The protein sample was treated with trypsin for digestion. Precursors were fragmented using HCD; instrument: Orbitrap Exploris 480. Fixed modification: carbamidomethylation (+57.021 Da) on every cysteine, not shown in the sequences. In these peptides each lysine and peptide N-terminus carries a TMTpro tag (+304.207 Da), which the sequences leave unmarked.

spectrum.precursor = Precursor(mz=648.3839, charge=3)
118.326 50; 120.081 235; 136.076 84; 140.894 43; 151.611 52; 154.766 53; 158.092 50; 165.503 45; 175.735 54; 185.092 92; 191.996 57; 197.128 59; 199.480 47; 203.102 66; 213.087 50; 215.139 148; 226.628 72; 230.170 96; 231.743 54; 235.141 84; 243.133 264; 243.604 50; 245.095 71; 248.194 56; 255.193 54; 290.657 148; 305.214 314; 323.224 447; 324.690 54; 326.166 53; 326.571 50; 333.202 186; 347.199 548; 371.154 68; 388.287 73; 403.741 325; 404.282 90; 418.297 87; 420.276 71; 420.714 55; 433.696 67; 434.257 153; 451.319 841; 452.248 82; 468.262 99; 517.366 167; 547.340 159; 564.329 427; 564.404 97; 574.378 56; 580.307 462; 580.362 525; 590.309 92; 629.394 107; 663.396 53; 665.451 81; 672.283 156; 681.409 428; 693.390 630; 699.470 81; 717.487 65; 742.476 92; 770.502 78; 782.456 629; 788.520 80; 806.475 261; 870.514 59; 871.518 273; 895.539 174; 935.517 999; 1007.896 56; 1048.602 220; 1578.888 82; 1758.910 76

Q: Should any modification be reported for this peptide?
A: Yes. To report: oxidation on M1.

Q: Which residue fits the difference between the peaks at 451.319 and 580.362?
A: With a residue mass of 129.043, glutamate (E) matches the gap of 129.043.

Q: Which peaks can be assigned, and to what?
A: 185.092 int(TT-H2O), 197.128 int(IT-H2O), 203.102 int(TT), 215.139 int(IT), 243.133 int(LE), 305.214 cleaved tag, 451.319 y1, 452.248 b1, 580.307 b2, 580.362 y2, 629.394 b3-CH4SO, 663.396 y3-H2O, 681.409 y3, 693.390 b3, 742.476 b4-CH4SO, 782.456 y4, 806.475 b4, 871.518 b5-CH4SO, 895.539 y5, 935.517 b5, 1048.602 b6

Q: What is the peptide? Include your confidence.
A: M(+15.99)QLLEIITTEK - confident

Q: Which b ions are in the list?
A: b1, b2, b3, b4, b5 and b6.

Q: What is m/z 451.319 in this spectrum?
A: The signal at m/z 451.319 is annotated y1: the last residue (K), charge 1+.

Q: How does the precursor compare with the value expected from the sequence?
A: Theoretical m/z = 648.3841, thus error = -0.4 ppm.

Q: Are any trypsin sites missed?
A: None present.